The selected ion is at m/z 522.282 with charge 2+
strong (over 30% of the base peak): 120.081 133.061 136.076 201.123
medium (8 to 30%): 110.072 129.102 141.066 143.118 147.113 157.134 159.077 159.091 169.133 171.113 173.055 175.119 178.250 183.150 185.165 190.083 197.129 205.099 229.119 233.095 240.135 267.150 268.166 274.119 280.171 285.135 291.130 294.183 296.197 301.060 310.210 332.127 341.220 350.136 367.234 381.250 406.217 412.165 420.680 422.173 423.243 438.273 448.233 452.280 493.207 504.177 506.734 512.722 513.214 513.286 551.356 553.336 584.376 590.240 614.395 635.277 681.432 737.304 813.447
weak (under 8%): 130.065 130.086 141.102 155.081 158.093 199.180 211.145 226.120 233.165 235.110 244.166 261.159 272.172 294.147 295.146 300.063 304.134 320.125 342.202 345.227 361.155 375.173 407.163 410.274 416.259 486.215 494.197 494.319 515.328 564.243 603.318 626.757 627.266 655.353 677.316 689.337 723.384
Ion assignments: y1+ = 133.061 | y2+ = 190.083 | y3+ = 291.130 | y4+ = 422.173 | y5+ = 493.207 | y6+ = 564.243 | b2+ = 171.113 | b3+ = 268.166 | b4+ = 367.234 | b6+ = 551.356 | y2-NH3+ = 173.055 | a2+ = 143.118
Proposed peptide: GLPVLAAMTGN
Chance of being right: 0.98
Modifications: none; Formula: C45H78N12O14S; Intensity explained: 17%; Residues whose order the peaks leave open: G1-L2

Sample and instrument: The sample comes from Moorella thermoacetica ATCC 39073. Recorded for this sample: strain: ATCC 39073. The digestion used trypsin. Precursors were fragmented using HCD; instrument: Orbitrap Fusion Lumos.